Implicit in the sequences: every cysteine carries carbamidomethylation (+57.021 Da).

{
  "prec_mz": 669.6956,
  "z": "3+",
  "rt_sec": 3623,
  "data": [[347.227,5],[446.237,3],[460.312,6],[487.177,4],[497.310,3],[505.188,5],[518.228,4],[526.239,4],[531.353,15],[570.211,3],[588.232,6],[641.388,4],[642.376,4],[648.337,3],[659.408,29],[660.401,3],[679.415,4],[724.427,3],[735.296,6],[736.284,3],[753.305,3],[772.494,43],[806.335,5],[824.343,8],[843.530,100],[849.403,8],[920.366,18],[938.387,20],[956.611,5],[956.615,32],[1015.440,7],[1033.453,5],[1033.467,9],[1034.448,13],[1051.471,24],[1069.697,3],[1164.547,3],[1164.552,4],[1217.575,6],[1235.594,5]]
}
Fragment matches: 347.227 y3, 446.237 int. FANL, 460.312 y4, 487.177 b5-H2O, 505.188 b5, 531.353 y5, 588.232 b6-H2O, 642.376 y6-NH3, 659.408 y6, 735.296 b7-H2O, 736.284 b7-NH3, 753.305 b7, 772.494 y7, 806.335 b8-H2O, 824.343 b8, 843.530 y8, 938.387 b9, 956.615 y9, 1033.453 b10-H2O, 1034.448 b10-NH3, 1051.471 b10, 1069.697 y10, 1164.552 b11, 1217.575 b12-H2O, 1235.594 b12
Candidate sequences:
1. SDSNTTFANLIALQALTVK (confidence 0.99)
PTMs: none
Formula: C88H147N23O30
Error: -1.7 ppm
Explained intensity: 82%
Backbone bonds with an ion: 11 of 18
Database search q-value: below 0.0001
Measured neutral mass: 2006.065 Da

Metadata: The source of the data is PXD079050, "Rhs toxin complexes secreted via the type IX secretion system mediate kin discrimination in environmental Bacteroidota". The sample analysed here came from Chryseobacterium nematophagum. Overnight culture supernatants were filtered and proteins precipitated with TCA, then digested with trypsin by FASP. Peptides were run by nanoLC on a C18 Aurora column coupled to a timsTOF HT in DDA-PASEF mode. Digestion was done with trypsin. The spectra were recorded on timsTOF HT.